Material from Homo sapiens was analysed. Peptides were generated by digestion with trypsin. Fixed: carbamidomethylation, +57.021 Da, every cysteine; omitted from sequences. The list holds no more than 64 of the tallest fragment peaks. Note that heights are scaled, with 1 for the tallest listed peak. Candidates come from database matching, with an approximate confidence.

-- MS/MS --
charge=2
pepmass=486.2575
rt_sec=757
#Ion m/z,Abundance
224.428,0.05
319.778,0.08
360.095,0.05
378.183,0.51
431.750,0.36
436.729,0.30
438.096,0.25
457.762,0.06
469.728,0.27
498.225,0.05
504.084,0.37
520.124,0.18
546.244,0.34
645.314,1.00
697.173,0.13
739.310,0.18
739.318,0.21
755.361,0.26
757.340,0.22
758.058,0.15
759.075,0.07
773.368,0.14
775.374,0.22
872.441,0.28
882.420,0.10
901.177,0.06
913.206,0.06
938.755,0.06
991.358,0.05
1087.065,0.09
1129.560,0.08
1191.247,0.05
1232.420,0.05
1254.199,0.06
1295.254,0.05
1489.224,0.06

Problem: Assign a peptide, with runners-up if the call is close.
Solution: VVQVY[+79.9663]RK (99%)

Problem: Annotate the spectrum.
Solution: 436.729 is y_6(2+) | 546.244 is y_3 | 645.314 is y_4 | 773.368 is y_5 | 872.441 is y_6

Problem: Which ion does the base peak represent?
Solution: Ion: y_4. m/z: 645.314. Corresponds to the last 4 residues (VYRK), charge 1+.

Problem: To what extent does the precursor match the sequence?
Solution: The expected m/z is 486.2573, making the error +0.3 ppm.

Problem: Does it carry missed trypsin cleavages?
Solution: 1 missed, following R6.